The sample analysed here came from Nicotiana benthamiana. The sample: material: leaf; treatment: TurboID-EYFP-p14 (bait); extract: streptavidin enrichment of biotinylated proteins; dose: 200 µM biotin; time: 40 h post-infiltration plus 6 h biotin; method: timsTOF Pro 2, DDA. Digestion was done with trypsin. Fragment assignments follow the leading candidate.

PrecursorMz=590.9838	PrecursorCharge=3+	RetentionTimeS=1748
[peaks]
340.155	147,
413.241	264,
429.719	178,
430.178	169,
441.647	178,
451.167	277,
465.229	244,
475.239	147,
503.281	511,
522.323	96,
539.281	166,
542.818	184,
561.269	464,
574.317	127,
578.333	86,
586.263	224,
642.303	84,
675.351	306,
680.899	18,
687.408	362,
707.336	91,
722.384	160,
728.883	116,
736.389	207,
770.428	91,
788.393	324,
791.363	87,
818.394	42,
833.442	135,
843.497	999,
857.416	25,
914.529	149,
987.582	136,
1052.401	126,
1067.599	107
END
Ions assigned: y4+ = 503.281, y5+ +A = 574.317, y6+ +L = 687.408, y8+ +GV = 843.497, y9+ +A = 914.529, y15++ = 736.389, b6+ = 561.269, b9+ +PQA = 857.416, y8-H2O++ = 413.241, b8-CH4SO+ = 722.384
Plausible peptides:
#1 ISVM(ox)GGPQAAGVLAQVEK - 0.90
Mods: oxidation on M4; Theoretical neutral mass: 1769.9346 Da; Mass error: -2.8 ppm; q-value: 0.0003; Neutral mass: 1769.930 Da